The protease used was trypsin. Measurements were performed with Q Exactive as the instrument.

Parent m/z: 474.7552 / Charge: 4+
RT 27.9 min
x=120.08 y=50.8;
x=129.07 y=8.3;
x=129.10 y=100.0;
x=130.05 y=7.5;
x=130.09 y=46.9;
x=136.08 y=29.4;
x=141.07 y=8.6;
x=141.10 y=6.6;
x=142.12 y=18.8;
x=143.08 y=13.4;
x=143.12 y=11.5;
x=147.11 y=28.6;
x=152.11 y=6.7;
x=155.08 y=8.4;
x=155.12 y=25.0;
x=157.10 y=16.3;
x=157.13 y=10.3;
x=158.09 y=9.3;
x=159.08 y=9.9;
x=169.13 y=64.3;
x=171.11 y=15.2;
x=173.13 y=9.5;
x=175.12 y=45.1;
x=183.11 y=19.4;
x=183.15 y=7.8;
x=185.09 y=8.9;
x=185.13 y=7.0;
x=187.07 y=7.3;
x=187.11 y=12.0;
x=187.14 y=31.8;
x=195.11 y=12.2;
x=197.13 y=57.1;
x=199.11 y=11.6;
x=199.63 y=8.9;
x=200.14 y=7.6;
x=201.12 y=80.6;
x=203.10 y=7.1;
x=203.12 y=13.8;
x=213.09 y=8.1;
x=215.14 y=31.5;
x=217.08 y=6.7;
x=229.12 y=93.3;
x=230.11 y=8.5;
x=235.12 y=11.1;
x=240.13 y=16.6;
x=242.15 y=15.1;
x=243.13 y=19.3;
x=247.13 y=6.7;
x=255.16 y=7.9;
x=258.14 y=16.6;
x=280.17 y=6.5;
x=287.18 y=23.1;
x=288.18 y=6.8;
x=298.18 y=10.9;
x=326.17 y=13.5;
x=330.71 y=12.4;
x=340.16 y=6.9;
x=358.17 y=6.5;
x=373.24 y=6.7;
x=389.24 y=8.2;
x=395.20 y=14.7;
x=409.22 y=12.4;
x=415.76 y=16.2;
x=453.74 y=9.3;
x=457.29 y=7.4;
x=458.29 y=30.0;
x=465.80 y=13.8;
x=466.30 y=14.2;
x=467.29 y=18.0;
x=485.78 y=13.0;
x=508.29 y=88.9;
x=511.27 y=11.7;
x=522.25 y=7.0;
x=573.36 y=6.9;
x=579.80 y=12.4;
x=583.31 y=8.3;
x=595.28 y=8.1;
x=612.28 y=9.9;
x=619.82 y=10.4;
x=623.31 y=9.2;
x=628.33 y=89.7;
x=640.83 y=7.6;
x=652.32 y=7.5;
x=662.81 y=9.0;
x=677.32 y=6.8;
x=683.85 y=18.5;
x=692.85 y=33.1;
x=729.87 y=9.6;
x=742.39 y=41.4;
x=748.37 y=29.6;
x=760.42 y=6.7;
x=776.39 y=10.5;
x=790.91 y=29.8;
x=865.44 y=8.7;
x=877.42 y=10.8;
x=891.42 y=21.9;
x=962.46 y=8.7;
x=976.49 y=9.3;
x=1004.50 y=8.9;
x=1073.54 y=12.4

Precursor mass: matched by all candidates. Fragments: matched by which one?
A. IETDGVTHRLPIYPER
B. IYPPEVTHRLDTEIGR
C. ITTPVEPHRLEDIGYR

Chosen: C (ITTPVEPHRLEDIGYR).

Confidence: 0.99
Fragment annotation:
136.08: immonium Y
158.09: y1-NH3
175.12: y1
187.14: a2
197.13: b2-H2O
215.14: b2
298.18: b3-H2O
326.17: PVE internal
395.20: y3
508.29: y4
579.80: y9(2+)
619.82: y10-NH3(2+)
628.33: y10(2+)
683.85: y11-H2O(2+)
692.85: y11(2+)
742.39: y12(2+)
748.37: PHRLED internal
790.91: y13(2+)
865.44: y7